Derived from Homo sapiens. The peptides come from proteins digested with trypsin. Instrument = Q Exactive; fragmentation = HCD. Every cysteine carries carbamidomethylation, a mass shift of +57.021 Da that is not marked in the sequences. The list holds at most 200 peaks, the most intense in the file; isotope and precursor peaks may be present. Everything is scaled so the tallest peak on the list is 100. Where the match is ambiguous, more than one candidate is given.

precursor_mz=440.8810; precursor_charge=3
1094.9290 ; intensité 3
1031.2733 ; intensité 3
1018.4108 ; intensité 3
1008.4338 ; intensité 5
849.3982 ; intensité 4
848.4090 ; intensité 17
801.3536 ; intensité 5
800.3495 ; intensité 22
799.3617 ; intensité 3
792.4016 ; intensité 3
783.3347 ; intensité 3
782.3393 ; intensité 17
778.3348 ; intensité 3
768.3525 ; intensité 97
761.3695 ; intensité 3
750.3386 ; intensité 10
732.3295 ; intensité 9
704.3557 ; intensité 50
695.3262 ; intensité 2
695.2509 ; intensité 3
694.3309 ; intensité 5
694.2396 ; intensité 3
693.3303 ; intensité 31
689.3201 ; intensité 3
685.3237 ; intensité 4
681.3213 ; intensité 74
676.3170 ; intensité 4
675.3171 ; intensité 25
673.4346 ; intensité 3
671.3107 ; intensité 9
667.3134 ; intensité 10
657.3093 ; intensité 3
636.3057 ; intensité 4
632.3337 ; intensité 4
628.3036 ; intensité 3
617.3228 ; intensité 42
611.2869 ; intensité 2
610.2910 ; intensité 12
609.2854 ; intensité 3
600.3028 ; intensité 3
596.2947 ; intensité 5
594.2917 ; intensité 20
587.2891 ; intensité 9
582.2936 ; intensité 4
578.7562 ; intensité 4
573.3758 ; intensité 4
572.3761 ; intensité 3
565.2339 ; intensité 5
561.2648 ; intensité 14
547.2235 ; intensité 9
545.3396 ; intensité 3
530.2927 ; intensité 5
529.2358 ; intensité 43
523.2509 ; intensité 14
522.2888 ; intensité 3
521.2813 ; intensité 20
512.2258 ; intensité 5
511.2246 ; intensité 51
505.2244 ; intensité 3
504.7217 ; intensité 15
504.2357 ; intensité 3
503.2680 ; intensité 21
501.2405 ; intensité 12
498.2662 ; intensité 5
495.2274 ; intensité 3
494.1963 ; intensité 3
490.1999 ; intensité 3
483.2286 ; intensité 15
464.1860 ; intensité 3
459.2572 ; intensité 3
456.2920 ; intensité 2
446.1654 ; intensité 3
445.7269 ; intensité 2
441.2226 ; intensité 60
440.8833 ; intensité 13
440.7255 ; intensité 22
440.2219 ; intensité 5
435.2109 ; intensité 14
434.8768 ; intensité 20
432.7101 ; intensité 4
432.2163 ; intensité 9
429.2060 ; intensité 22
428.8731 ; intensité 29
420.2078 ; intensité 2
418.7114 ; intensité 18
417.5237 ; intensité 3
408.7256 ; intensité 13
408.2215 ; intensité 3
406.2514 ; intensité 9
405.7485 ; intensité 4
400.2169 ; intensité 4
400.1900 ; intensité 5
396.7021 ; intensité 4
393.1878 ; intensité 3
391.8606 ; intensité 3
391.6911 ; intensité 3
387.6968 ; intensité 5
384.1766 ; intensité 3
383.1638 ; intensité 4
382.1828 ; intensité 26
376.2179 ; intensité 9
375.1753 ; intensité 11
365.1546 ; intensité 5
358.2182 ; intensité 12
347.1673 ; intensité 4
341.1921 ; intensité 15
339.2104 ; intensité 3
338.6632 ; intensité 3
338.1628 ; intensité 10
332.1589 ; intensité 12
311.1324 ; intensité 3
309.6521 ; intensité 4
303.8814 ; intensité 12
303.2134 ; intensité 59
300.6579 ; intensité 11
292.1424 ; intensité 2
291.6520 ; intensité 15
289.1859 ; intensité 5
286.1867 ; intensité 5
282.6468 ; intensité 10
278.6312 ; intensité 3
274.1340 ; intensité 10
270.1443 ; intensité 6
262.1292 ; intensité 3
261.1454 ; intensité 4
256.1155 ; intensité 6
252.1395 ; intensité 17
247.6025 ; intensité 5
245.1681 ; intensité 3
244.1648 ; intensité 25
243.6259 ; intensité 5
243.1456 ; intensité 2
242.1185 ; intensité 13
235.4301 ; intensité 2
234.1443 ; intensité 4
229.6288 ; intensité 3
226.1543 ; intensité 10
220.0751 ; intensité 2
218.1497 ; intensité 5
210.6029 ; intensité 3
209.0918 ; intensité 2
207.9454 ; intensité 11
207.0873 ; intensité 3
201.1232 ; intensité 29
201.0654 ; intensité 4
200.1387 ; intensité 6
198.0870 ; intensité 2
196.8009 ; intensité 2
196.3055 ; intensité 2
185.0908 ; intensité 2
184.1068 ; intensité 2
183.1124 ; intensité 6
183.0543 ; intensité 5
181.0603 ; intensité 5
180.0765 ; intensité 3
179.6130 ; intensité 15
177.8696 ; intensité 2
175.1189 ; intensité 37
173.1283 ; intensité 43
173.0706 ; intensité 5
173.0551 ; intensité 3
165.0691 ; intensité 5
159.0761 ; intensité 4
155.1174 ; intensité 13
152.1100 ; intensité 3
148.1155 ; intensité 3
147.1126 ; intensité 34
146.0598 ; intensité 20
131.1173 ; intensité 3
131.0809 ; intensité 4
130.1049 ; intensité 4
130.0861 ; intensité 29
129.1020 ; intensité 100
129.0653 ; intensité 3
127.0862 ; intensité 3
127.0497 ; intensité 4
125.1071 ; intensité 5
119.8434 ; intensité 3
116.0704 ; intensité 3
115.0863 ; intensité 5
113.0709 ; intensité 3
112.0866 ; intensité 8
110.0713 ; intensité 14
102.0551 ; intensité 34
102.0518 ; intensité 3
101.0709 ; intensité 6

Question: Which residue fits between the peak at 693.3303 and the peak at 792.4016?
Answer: Difference 99.0713, in line with valine (V) (residue mass 99.0684).

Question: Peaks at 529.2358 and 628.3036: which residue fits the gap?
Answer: Difference 99.0678, in line with valine (V) (residue mass 99.0684).

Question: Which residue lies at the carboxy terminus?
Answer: K = lysine.

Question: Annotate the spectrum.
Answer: y(1) +K at 147.1126, y(2) +R at 303.2134, y(2)²⁺ at 152.1100, y(3) +W(diox) at 521.2813, y(3)²⁺ at 261.1454, y(4) +D at 636.3057, y(5) +G at 693.3303, y(5)²⁺ at 347.1673, y(6) +V at 792.4016, y(6)²⁺ at 396.7021, y(9)²⁺ +NRE at 596.2947, b(3) +ENR at 400.1900, b(4) +E at 529.2358, b(5) +V at 628.3036, b(6) +G at 685.3237, b(7) +D at 800.3495, b(8) +W(diox) at 1018.4108, y(1)-H2O at 129.1020, y(1)-NH3 at 130.0861, y(2)-NH3 at 286.1867, y(3)-H2O at 503.2680, y(4)-H2O²⁺ at 309.6521, y(5)-H2O at 675.3171, y(5)-H2O²⁺ at 338.1628, y(6)-H2O²⁺ at 387.6968, y(9)-H2O²⁺ at 587.2891, b(3)-H2O at 382.1828, b(3)-NH3 at 383.1638, b(4)-H2O at 511.2246, b(4)-H2O²⁺ at 256.1155, b(5)-H2O at 610.2910, b(6)-H2O at 667.3134, b(7)-H2O at 782.3393, b(9)-H2O²⁺ at 578.7562, a(1) at 102.0551, a(4) at 501.2405, precursor-H2O³⁺ at 434.8768, precursor³⁺ at 440.8833, int DW(diox)R at 490.1999, int GDW(diox)R at 547.2235, imm. R-NH3 at 112.0866, y(1)-H2O iso1 at 130.1049, y(1) iso1 at 148.1155, y(5)-H2O²⁺ iso1 at 338.6632, precursor-H2O³⁺ iso1 at 435.2109, b(4)-H2O iso1 at 512.2258, y(3) iso1 at 522.2888, y(5)-H2O iso1 at 676.3170, y(5) iso1 at 694.3309, b(7) iso1 at 801.3536

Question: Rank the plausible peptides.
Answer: ENREVGDW(diox)RK
Probability correct: 90%

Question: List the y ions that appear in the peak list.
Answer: y1, y2, y3, y4, y5, y6 and y9.